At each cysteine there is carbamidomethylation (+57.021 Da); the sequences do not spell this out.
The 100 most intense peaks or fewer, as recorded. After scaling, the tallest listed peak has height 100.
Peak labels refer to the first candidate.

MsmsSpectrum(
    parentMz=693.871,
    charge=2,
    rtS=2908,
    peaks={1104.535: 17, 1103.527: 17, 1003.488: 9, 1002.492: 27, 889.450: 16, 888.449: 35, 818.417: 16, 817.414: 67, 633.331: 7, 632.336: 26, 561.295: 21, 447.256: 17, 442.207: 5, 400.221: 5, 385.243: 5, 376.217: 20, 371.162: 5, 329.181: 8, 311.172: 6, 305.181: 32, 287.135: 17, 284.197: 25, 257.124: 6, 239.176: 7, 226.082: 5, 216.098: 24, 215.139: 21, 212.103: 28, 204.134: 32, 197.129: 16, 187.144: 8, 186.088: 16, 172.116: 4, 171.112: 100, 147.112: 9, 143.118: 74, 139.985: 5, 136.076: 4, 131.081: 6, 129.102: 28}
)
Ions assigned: y1+ at 147.112; y2+ at 204.134; y3+ at 305.181; y4+ at 376.217; y5+ at 447.256; y6+ at 561.295; y7+ at 632.336; y9+ at 817.414; y10+ at 888.449; y11+ at 1002.492; b2+ at 171.112; b3+ at 284.197; b4+ at 385.243; y1-H2O+ at 129.102; a2+ at 143.118; internal NA at 186.088; internal LT-CO at 187.144; internal LT-H2O at 197.129; internal LT at 215.139; internal TN at 216.098; internal AGQ at 257.124; internal TNA at 287.135; internal LTN-H2O at 311.172; internal LTN at 329.181; internal LTNA at 400.221; b2+ iso1 at 172.116; y9+ iso1 at 818.417; y10+ iso1 at 889.450; y11+ iso1 at 1003.488
Sequence: AVLTNAGQANAATGK
Confidence: very high, 99%
Chemical formula: C57H99N19O21; Theoretical neutral mass: 1385.7263 Da; Cleavages seen: 12 of 14; Precursor neutral mass: 1385.727 Da; Order not shown by the fragments: A1-V2, G7-Q8

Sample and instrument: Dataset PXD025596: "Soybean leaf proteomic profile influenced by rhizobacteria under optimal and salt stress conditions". The sample was sourced from Glycine max. The sample: material: leaf; setting: growth chamber, vermiculite; time: 28 days after planting. Digestion protease: trypsin. Note that the instrument was Q Exactive HF.